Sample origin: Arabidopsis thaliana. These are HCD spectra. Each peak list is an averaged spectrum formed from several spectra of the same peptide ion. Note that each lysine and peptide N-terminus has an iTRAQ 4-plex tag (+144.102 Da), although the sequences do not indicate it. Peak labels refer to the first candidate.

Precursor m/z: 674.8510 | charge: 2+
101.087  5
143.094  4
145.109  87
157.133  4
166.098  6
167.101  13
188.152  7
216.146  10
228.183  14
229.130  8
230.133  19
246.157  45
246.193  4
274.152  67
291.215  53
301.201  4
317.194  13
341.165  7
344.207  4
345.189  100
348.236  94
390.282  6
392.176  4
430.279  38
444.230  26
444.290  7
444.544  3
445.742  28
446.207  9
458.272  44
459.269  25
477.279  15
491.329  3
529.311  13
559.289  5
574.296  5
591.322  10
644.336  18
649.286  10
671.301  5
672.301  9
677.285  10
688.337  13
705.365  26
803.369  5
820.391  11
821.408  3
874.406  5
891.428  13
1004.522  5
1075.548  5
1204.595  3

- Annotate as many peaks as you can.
  291.215 y1 +K | 348.236 y2 +G | 477.279 y3 +E | 591.322 y4 +N | 705.365 y5 +N | 820.391 y6 +D | 891.428 y7 +A | 1075.548 y9 +AL | 274.152 b1 +E | 345.189 b2 +A | 458.272 b3 +L | 529.311 b4 +A | 644.336 b5 +D | 459.269 y3-H2O | 574.296 y4-NH3 | 688.337 y5-NH3 | 803.369 y6-NH3 | 874.406 y7-NH3 | 246.157 a1 | 317.194 a2 | 430.279 a3 | 145.109 tag ion | 821.408 y6 isotope

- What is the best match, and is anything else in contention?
  EALADNNEGK (confidence 99%)

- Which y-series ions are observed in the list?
  y1, y2, y3, y4, y5, y6, y7 and y9.

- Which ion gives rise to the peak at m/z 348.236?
  m/z: 348.236 | Ion: y2 | Description: the last 2 residues (GK), charge 1+

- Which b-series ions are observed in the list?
  b1, b2, b3, b4 and b5.